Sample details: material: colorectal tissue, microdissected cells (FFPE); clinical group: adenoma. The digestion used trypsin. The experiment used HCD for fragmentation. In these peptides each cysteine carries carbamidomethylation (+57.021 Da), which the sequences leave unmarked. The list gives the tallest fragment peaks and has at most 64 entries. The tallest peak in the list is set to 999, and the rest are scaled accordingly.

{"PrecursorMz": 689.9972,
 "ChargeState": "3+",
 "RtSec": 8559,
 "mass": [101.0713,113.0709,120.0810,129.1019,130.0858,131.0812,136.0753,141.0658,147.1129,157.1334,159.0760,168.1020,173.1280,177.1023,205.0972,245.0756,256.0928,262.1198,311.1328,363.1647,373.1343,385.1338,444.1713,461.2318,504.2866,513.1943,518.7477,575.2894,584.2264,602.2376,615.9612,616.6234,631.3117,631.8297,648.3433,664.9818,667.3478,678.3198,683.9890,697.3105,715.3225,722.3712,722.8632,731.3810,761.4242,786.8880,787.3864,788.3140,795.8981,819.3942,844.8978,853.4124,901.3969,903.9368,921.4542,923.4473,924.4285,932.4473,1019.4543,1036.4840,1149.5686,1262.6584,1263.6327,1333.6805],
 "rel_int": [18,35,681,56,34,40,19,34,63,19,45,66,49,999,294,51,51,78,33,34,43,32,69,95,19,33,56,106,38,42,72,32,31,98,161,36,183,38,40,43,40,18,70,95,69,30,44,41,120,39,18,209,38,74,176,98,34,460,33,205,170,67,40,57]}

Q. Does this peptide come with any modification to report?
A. None.

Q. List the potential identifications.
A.
* GFGTDEQAIIDCLGSRSNK (prob. 99%)

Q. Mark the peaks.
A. [(147.1129, "y1"), (131.0812, "y2 2+"), (504.2866, "y4"), (648.3433, "y6"), (761.4242, "y7"), (921.4542, "y8"), (461.2318, "y8 2+"), (1036.4840, "y9"), (518.7477, "y9 2+"), (1149.5686, "y10"), (575.2894, "y10 2+"), (1262.6584, "y11"), (631.8297, "y11 2+"), (1333.6805, "y12"), (667.3478, "y12 2+"), (731.3810, "y13 2+"), (795.8981, "y14 2+"), (853.4124, "y15 2+"), (903.9368, "y16 2+"), (932.4473, "y17 2+"), (205.0972, "b2"), (262.1198, "b3"), (363.1647, "b4"), (129.1019, "y1-H2O"), (130.0858, "y1-NH3"), (631.3117, "y6-NH3"), (1019.4543, "y9-NH3"), (722.3712, "y13-H2O 2+"), (722.8632, "y13-NH3 2+"), (786.8880, "y14-H2O 2+"), (787.3864, "y14-NH3 2+"), (844.8978, "y15-NH3 2+"), (923.4473, "y17-H2O 2+"), (788.3140, "b8-H2O"), (901.3969, "b9-H2O"), (177.1023, "a2"), (683.9890, "parent-H2O 3+"), (141.0658, "internal GT-H2O"), (159.0760, "internal GT"), (245.0756, "internal DE"), (373.1343, "internal DEQ"), (444.1713, "internal DEQA"), (101.0713, "imm(Q)"), (120.0810, "imm(F)")]

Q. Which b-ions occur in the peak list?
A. b2, b3 and b4.

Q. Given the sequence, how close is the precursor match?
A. Calculated m/z: 689.9970; error: +0.3 ppm.

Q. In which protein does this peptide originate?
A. Annexin A11 (ANXA11, P50995), residues 215 to 233.

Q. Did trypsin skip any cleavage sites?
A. 1 found, after R16.